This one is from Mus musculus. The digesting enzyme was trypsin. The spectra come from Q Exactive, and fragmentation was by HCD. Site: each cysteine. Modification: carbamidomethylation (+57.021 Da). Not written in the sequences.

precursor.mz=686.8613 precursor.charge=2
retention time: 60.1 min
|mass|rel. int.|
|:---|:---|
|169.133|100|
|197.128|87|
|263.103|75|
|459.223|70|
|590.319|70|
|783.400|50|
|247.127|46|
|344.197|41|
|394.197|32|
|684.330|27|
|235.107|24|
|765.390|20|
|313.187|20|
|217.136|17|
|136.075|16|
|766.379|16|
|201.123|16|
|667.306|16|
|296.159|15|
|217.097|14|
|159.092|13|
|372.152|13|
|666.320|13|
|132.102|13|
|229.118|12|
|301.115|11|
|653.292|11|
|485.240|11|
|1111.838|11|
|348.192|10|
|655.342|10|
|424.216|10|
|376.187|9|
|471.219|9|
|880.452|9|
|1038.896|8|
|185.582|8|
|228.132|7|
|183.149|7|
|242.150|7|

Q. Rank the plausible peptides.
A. QALQGDAVPVFDL
How sure: 99%

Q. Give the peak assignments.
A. 459.223 int(PVFD), 590.319 y5+, 783.400 b8+, 247.127 y2+, 344.197 int(PVF), 394.197 y3+, 684.330 b7+, 765.390 b8-H2O+, 313.187 b3+, 766.379 b8-NH3+, 667.306 b7-NH3+, 296.159 b3-NH3+, 372.152 int(QGDA), 666.320 b7-H2O+, 132.102 y1+, 229.118 y2-H2O+, 301.115 int(QGD), 424.216 b4-NH3+, 376.187 y3-H2O+, 880.452 b9+

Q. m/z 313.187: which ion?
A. m/z: 313.187 | Ion: b3+ | Description: the first 3 residues (QAL), charge 1+

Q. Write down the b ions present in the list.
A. b3, b7, b8 and b9.

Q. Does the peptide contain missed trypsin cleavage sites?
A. Zero missed sites.

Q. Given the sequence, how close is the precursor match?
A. The calculated m/z is 686.8590, so the error is +3.4 ppm.